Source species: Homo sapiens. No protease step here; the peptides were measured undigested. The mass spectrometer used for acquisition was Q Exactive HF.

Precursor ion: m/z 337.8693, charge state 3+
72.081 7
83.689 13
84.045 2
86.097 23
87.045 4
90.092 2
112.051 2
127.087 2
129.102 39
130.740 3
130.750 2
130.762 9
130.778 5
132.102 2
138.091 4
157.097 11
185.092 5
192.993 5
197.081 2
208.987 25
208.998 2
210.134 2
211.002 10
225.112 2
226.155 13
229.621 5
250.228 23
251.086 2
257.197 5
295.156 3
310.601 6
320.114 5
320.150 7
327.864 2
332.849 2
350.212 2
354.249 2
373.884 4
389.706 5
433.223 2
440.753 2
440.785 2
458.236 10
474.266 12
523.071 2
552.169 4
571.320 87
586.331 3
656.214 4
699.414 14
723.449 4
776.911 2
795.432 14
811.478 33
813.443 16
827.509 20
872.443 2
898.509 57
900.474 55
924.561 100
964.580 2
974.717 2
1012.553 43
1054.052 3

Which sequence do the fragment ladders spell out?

Neutral precursor mass: 1010.586 Da, from m/z 337.8693 at charge 3+.

We read the y series from the C-terminus, starting from water plus a proton (19.018):
y1 132.102: +113.084 = L/I
y? 474.266: +342.164 = a gap that may be R + W (this step gives no order)
y? 571.320: +97.054 = P
y? 699.414: +128.094 = K
y? 827.509: +128.095 = K
y? 924.561: +97.052 = P
What remains between the final y ion and the whole peptide (MH+)? 87.03 = S

The steps fix SPKKP[342.164]L, where a mass stands for residues that they leave open. I and L are not distinguished.

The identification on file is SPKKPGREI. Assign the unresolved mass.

342.164 = GRE (calculated 342.165)
Calculated mass 1010.587 Da; observed 1010.586 Da.

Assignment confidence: secure, 99%
Fragment matches: [(924.561, "y(8)"), (571.320, "y(5)"), (86.097, "L/I immonium"), (827.509, "y(7)"), (699.414, "y(6)"), (474.266, "y(4)"), (157.097, "b(3)^2"), (185.092, "b(2)"), (132.102, "y(1)"), (350.212, "y(6)^2"), (440.753, "b(8)^2"), (84.045, "E-H2O immonium"), (354.249, "internal PKK")]